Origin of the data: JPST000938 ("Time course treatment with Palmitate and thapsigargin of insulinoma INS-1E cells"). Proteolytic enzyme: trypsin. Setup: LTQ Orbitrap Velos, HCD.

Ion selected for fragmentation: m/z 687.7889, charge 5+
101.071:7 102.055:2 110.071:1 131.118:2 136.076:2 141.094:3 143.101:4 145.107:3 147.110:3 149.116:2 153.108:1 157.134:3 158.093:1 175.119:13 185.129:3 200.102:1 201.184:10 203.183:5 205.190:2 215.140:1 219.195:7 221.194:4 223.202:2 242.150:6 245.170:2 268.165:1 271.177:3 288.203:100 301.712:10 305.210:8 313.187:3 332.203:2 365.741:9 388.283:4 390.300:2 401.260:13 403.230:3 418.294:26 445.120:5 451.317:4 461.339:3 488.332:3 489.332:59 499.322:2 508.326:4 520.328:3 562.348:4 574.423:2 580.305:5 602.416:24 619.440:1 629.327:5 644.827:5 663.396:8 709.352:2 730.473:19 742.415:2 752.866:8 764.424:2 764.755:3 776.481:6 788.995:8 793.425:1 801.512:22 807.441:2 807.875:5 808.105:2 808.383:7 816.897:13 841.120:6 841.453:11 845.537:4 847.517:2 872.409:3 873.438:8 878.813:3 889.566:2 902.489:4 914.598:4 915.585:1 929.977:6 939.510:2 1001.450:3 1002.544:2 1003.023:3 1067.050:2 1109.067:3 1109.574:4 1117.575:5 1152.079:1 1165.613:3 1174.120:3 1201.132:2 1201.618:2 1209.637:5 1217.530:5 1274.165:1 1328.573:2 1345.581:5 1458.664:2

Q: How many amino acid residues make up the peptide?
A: 25 residues in total.

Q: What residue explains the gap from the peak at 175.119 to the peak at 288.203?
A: Gap of 113.084 observed, consistent with residue mass 113.084 for leucine or isoleucine (L/I).

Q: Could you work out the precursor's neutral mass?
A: It comes to 3433.908 Da, via (m/z − 1.00728) × 5.

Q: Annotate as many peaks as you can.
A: immonium Q = 101.07, immonium E = 102.06, AL-CO internal = 157.13, y1-NH3 = 158.09, y1 = 175.12, AL internal = 185.13, QA internal = 200.10, LT internal = 215.14, LQ internal = 242.15, y2-NH3 = 271.18, y2 = 288.20, intact tag = 305.21, ALQ internal = 313.19, a1 = 390.30, y3 = 403.23, b1 = 418.29, a2 = 461.34, b2 = 489.33, EK[iTRAQ8plex] internal = 562.35, a3 = 574.42, y10 2+ = 580.31, b3 = 602.42, y5 = 629.33, y11 2+ = 644.83, TEK[iTRAQ8plex] internal = 663.40, y12 2+ = 709.35, b4 = 730.47, y6 = 742.42, y13 2+ = 752.87, y17 3+ = 764.42, y17 3+ isotope = 764.76, LTEK[iTRAQ8plex] internal = 776.48, b9 2+ = 789.00, b5 = 801.51, y18 3+ = 807.44, y14-NH3 2+ = 808.38, y14 2+ = 816.90, y19 3+ = 841.12, y19 3+ isotope = 841.45, b10 2+ = 845.54, y15 2+ = 873.44, y20 3+ = 878.81, y21 3+ = 902.49, b6 = 914.60, y16 2+ = 929.98

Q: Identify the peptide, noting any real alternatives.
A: [iTRAQ8plex]-LALQALTEK[iTRAQ8plex]LLQSEESSSRLPEDIR (99%)

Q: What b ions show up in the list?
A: b1, b2, b3, b4, b5, b6, b9 and b10.

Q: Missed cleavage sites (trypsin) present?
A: n = 2; after K9 and R19.

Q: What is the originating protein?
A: Cytoskeleton-associated protein 4 (Ckap4, D3ZH41, Rattus norvegicus), residues 327 to 351.